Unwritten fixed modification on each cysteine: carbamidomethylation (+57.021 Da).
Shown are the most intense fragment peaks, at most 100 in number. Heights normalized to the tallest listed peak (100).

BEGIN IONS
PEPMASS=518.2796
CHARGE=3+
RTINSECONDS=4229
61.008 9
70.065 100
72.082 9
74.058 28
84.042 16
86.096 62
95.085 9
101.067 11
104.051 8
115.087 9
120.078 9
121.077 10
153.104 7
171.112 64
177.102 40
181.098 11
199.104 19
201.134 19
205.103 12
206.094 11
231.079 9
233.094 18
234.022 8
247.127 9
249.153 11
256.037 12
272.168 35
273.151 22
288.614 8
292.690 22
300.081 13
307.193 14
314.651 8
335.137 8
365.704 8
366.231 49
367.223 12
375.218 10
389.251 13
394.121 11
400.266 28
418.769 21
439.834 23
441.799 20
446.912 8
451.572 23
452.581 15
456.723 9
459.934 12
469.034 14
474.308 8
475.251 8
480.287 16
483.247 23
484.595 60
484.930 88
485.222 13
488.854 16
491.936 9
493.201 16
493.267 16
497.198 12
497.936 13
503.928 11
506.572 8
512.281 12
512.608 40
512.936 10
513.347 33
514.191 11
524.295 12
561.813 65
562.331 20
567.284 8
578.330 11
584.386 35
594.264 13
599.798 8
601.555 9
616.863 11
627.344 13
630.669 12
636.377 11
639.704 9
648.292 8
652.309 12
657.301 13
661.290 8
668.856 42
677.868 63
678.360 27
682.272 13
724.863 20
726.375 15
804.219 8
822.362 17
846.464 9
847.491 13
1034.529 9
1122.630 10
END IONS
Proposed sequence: TPTMYLDFALKPR
Confidence in the match: confident, 99%
PTMs: none
Theoretical neutral mass: 1551.8119 Da
Precursor mass error: +3.2 ppm
Explained intensity: 47%
Backbone bonds with an ion: 10 of 12
Neutral mass: 1551.817 Da
Assignments:
70.065	imm P
86.096	imm L/I
104.051	imm M
120.078	imm F
171.112	a2
181.098	b2-H2O
199.104	b2
272.168	y2
366.231	y6^2
400.266	y3
480.287	y8^2
484.595	y12^3
484.930	y12^3 13C
512.281	prec-H2O^3
512.608	prec-NH3^3
513.347	y4
561.813	y9^2
584.386	y5
594.264	b5
627.344	y10^2
668.856	y11-H2O^2
677.868	y11^2
822.362	b7
1122.630	y9

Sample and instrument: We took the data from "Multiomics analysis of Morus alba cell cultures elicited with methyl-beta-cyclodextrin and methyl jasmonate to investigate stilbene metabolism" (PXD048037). The biological source of the sample is Morus alba. Sample conditions: material: suspension culture cells; extract: total protein, phenol extraction, tryptic digest; time: 24 h. Protein cleavage by trypsin. Instrument and fragmentation method: 6550 iFunnel Q-TOF LC/MS, CID.